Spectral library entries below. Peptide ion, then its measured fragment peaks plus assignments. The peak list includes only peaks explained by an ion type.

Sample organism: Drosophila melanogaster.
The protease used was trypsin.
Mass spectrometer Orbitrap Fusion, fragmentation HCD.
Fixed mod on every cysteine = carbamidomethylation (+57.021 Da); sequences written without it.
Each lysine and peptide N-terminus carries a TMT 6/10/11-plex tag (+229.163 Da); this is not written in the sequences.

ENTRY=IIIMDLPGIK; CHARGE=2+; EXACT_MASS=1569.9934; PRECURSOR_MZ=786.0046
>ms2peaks
[230.170,100.0] [cleaved tag]
[315.259,19.2] [a1]
[343.254,39.6] [b1]
[376.275,33.1] [y1]
[456.338,14.9] [b2]
[546.381,6.6] [y3]
[625.422,6.4] [y4-18]
[643.433,38.5] [y4]
[756.517,8.5] [y5]
[815.490,32.5] [b5]
[928.576,10.4] [b6]
[1002.584,6.6] [y7]
[1228.751,26.7] [y9]
Assignment confidence: near certain, 99%

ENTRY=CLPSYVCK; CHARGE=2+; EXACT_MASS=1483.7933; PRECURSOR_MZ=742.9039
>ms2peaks
[230.170,100.0] [cleaved tag]
[362.206,34.9] [a1]
[376.276,44.8] [y1]
[390.200,76.6] [b1]
[475.289,12.5] [a2]
[503.285,24.8] [b2]
[536.307,25.5] [y2]
[635.375,13.2] [y3]
[687.371,16.2] [b4]
[798.438,8.9] [y4]
[885.476,10.9] [y5]
[982.523,57.5] [y6]
[1095.602,9.6] [y7]
Assignment confidence: near certain, 99%

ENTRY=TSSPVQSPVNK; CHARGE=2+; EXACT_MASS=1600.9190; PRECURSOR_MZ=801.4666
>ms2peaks
[230.170,100.0] [cleaved tag]
[331.217,13.7] [b1]
[376.276,24.5] [y1]
[418.250,31.3] [b2]
[490.319,18.9] [y2]
[505.283,35.5] [b3]
[673.407,14.5] [a5]
[686.437,50.8] [y4]
[701.402,20.1] [b5]
[773.472,43.3] [y5]
[829.461,26.8] [b6]
[916.497,21.9] [b7]
[1097.650,18.8] [y8]
[1184.680,11.2] [y9]
Assignment confidence: near certain, 99%

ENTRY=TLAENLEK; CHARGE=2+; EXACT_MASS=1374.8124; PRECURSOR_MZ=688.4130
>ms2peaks
[230.169,100.0] [cleaved tag]
[303.223,5.4] [a1]
[331.217,25.7] [b1]
[376.275,26.4] [y1]
[444.302,15.4] [b2]
[505.318,9.4] [y2]
[515.341,6.1] [b3]
[644.382,11.4] [b4]
[732.444,5.6] [y4]
[758.424,9.1] [b5]
[871.510,6.9] [b6]
[932.521,7.9] [y6]
[933.525,8.6] [y6 iso1]
Assignment confidence: near certain, 99%